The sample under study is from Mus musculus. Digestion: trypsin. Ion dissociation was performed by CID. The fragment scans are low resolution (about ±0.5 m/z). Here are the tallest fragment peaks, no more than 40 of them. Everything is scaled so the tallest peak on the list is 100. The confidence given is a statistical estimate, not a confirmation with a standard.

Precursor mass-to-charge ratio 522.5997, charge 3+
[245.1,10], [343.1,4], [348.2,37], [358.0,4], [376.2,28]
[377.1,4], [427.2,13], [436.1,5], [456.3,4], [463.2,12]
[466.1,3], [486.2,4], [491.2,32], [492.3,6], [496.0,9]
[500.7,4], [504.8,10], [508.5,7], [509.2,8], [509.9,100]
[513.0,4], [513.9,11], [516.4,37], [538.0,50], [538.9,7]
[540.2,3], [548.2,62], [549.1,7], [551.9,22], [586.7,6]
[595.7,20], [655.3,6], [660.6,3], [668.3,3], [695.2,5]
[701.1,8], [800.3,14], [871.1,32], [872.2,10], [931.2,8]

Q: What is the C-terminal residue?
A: K (lysine).

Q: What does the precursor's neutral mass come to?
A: 1564.777 Da = 3 × (m/z − 1.00728).

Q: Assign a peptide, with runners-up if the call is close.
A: (tmt)-DFYSEFGDK(tmt)
Probability: 98%
Could also be: nothing close

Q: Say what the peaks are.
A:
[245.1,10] [?], [343.1,4] [?], [348.2,37] [y4++], [358.0,4] [?], [376.2,28] [y1]
[377.1,4] [y1 isotope], [427.2,13] [b5-H2O++], [436.1,5] [b5++], [456.3,4] [y6++], [463.2,12] [?]
[466.1,3] [?], [486.2,4] [?], [491.2,32] [y2], [492.3,6] [?], [496.0,9] [?]
[500.7,4] [b6-H2O++], [504.8,10] [?], [508.5,7] [?], [509.2,8] [?], [509.9,100] [b6++]
[513.0,4] [?], [513.9,11] [?], [516.4,37] [prec-H2O+++], [538.0,50] [b7++ or y7++], [538.9,7] [?]
[540.2,3] [?], [548.2,62] [y3], [549.1,7] [y3 isotope], [551.9,22] [?], [586.7,6] [b8-H2O++]
[595.7,20] [b8++], [655.3,6] [b3], [660.6,3] [?], [668.3,3] [?], [695.2,5] [y4]
[701.1,8] [?], [800.3,14] [?], [871.1,32] [?], [872.2,10] [?], [931.2,8] [?]

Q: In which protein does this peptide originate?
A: Nischarin (Nisch, Q80TM9), residues 1380 to 1388.